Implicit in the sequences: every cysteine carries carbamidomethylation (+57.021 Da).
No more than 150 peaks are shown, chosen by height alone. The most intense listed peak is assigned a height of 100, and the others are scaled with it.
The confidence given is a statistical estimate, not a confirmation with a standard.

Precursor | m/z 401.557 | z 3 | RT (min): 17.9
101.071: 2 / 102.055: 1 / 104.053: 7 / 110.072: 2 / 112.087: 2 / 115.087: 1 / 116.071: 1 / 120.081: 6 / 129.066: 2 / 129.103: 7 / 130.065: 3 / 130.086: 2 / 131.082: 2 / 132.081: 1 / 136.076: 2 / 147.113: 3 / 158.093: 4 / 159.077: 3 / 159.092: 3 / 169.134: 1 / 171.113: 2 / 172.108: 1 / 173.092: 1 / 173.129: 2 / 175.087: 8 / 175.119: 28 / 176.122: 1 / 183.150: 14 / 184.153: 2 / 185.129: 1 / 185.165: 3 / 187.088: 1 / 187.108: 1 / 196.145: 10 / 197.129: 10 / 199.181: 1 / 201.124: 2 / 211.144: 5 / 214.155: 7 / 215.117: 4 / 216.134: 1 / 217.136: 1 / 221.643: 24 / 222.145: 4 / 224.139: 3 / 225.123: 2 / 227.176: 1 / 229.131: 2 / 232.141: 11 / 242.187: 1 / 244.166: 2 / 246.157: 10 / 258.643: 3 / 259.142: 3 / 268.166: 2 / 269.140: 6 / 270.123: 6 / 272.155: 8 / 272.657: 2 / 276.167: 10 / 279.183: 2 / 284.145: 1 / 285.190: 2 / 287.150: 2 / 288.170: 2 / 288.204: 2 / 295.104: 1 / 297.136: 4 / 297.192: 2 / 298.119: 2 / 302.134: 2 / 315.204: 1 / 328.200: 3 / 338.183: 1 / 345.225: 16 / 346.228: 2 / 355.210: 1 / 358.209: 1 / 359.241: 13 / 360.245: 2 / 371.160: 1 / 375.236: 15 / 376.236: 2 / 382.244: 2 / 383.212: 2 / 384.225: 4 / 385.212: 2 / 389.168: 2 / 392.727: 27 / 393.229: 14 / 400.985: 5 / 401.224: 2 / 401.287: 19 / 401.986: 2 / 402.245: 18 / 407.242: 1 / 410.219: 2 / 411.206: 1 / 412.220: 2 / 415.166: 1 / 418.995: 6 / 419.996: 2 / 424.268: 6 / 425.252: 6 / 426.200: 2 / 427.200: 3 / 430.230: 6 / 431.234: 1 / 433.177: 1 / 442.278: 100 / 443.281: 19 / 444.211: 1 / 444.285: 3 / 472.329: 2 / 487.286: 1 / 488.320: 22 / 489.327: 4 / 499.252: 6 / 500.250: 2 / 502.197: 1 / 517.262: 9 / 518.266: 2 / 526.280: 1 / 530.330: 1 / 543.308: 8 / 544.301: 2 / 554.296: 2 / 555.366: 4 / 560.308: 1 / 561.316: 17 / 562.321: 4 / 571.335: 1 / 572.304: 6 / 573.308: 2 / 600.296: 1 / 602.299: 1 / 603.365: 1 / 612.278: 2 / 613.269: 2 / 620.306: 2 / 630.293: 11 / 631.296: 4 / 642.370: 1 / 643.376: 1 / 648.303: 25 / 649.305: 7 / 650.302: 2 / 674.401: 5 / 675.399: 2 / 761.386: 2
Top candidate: KSVDSMIPIGR
Chance of being right: 99%
Mods: none
Matched intensity: 46%
Bond coverage: 9 of 10
Protein: ATP synthase subunit alpha (atpA, Q9KNH3)
Taxon: Vibrio cholerae
Precursor neutral mass: 1201.649 Da
Termini: one end was not made by the enzyme
Stretches of unproven order: K1-S2
Fragment ions:
104.053	immonium M
112.087	immonium R-17
158.093	y1-17
171.113	internal IG
175.119	y1
176.122	y1 M+1
183.150	internal IP-28
184.153	internal IP-28 M+1
187.108	internal SV
211.144	internal IP
215.117	y2-17
216.134	b2
221.643	y4^2
222.145	y4^2 M+1
232.141	y2
268.166	internal PIG
297.192	b3-18
302.134	internal SVD
315.204	b3
328.200	y3-17
345.225	y3
346.228	y3 M+1
389.168	internal SVDS
412.220	b4-18
424.268	y4-18
425.252	y4-17
430.230	b4
431.234	b4 M+1
433.177	internal VDSM
442.278	y4
443.281	y4 M+1
444.285	y4 M+2
499.252	b5-18
517.262	b5
518.266	b5 M+1
555.366	y5
620.306	a6
630.293	b6-18
631.296	b6-18 M+1
648.303	b6
649.305	b6 M+1
761.386	b7

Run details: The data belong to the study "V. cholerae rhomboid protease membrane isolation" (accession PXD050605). Origin (species): Vibrio cholerae O1 biovar El Tor str. N16961. The peptides result from digestion with trypsin. The mass spectrometer was Orbitrap Fusion Lumos.